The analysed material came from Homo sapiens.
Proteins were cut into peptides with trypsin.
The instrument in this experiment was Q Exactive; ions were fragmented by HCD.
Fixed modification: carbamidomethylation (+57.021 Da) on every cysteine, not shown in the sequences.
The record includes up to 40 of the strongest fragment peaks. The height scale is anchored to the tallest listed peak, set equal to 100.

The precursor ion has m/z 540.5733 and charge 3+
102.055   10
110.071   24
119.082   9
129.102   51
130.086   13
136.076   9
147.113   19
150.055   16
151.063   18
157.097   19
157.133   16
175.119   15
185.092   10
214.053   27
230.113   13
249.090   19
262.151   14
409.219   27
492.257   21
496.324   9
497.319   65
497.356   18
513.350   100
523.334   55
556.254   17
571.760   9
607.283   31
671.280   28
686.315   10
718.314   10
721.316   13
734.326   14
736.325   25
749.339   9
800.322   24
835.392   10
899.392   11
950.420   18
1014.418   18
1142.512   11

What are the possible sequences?
* TM[Oxidation]TQKDVEDM[Oxidation]FSR, very high, 99%

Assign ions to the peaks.
y(1) = 175.119, y(2) = 262.151, y(3) = 409.219, y(4) = 556.254, y(5) = 671.280, y(6) = 800.322, y(7) = 899.392, y(8) = 1014.418, y(9) = 1142.512, y(9) 2+ = 571.760, y(11) 2+ = 686.315, b(2) = 249.090, b(6) = 721.316, y(4)-CH4SO = 492.257, y(5)-CH4SO = 607.283, y(6)-CH4SO = 736.325, y(7)-CH4SO = 835.392, y(8)-CH4SO = 950.420, b(2)-CH4SO = 185.092, imm E = 102.055

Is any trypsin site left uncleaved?
Number missed: 1, directly after K5.

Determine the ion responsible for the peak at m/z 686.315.
That's y(11) 2+ at m/z 686.315, in other words the last 11 residues (TQKDVEDMFSR), charge 2+.

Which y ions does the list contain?
y1, y2, y3, y4, y5, y6, y7, y8, y9 and y11.